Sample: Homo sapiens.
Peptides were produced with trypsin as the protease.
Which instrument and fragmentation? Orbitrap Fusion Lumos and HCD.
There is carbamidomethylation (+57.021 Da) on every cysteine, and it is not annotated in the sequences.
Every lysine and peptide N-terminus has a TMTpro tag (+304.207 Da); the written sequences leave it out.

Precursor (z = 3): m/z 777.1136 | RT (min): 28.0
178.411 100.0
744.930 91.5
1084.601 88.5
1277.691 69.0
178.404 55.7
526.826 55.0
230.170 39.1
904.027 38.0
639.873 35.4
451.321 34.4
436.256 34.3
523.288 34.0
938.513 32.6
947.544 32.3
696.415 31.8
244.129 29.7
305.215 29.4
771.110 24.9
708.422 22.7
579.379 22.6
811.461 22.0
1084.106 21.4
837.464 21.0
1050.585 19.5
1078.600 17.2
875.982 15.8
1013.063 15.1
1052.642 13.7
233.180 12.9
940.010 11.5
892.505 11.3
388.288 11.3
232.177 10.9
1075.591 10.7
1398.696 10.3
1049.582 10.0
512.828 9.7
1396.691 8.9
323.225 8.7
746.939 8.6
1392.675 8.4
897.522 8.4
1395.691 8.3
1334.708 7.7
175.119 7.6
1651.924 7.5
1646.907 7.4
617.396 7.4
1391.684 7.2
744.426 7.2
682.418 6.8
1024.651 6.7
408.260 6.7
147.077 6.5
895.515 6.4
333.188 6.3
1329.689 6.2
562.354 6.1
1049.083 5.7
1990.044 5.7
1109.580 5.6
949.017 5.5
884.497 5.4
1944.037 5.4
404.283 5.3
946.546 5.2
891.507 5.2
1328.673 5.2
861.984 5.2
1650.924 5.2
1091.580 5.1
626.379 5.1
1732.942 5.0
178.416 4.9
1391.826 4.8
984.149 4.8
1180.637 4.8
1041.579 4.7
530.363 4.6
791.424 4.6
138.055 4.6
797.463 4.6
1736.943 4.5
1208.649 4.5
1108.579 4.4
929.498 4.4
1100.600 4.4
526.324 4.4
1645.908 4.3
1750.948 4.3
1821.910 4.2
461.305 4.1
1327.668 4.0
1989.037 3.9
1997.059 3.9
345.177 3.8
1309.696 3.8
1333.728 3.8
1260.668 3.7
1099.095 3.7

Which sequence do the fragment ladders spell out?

Precursor at m/z 777.1136 and 3+, hence neutral mass 2328.319 Da.

y ions read from the C-terminal end; the starting point is water plus a proton (19.018):
y1 451.321: +432.303 = K(+304.21)
y2 579.379: +128.058 = Q
y3 708.422: +129.043 = E
y4 837.464: +129.042 = E
y5 938.513: +101.049 = T
y7 1180.637: +242.124 = maybe E + L/I; order not shown
y8 1277.691: +97.054 = P
Beyond the last y ion, up to the whole peptide (MH+): 1051.64 = a gap of unknown composition

Here is the b series, read from the N-terminus and starting from a proton (1.007):
b1 436.256: +435.249 = M with the terminal +304.21
b2 523.288: +87.032 = S
b4 1052.642: +529.354 = maybe K(+304.21) + P; order not shown
b? 1391.826: +339.184 = a gap of unknown composition
b? 1750.948: +359.122 = a gap of unknown composition
Mass difference, last b ion to MH+ minus H2O: 560.37 = maybe K(+304.21) + Q; order not shown

That gives MS[529.354]P[242.124]TEEQK; these steps do not settle the rest.

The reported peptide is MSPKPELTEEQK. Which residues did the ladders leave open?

PK[+304.2071] accounts for the 529.354 gap (calc. 529.355).
EL accounts for the 242.124 gap (calc. 242.127).
Total: 2328.318 Da calculated, 2328.319 Da from the precursor.

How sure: 0.99
Interpreted peaks: tag ion at 305.215; a1 at 408.260; b1 at 436.256; y1 at 451.321; b2 at 523.288; b4^2 at 526.826; PK internal at 530.363; y2-NH3 at 562.354; y2 at 579.379; SPK internal at 617.396; b6^2 at 639.873; b7^2 at 696.415; y3 at 708.422; b8^2 at 746.939; precursor-H2O^3 at 771.110; b9^2 at 811.461; y4 at 837.464; b10^2 at 875.982; y10-NH3^2 at 895.515; y10^2 at 904.027; y5 at 938.513; b11^2 at 940.010; y11^2 at 947.544; a4 at 1024.651; b4 at 1052.642; y7 at 1180.637; y8-NH3 at 1260.668; y8 at 1277.691; b7 at 1391.826; b10-H2O at 1732.942; b10 at 1750.948